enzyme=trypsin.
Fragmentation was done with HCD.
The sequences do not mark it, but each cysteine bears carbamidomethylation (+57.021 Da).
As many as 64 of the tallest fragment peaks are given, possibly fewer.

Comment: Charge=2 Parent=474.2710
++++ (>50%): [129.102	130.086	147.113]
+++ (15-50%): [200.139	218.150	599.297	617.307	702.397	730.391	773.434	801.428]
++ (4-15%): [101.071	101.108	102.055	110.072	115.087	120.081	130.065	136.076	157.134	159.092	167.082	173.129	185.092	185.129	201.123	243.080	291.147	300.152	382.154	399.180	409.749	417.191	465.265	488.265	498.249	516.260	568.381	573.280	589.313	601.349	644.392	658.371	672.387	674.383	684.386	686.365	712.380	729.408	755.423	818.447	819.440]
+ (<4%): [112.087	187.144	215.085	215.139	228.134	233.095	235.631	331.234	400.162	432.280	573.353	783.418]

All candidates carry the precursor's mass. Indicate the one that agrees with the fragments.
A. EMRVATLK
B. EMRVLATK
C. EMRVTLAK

Answer C: EMRVTLAK.

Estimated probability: 0.99
Ion assignments:
  147.11 y1
  218.15 y2
  331.23 y3
  432.28 y4
  409.75 y7^2
  417.19 b3
  516.26 b4
  617.31 b5
  730.39 b6
  801.43 b7
  129.10 y1-H2O
  130.09 y1-NH3
  200.14 y2-H2O
  201.12 y2-NH3
  243.08 b2-H2O
  399.18 b3-H2O
  400.16 b3-NH3
  498.25 b4-H2O
  599.30 b5-H2O
  300.15 b5-H2O^2
  712.38 b6-H2O
  783.42 b7-H2O
  102.06 a1
  233.10 a2
  488.27 a4
  589.31 a5
  702.40 a6
  773.43 a7
  465.27 prec-H2O^2
  157.13 internal LA-CO
  185.13 internal LA
  187.14 internal TL-CO
  215.14 internal TL
  101.11 K immonium
  112.09 R-NH3 immonium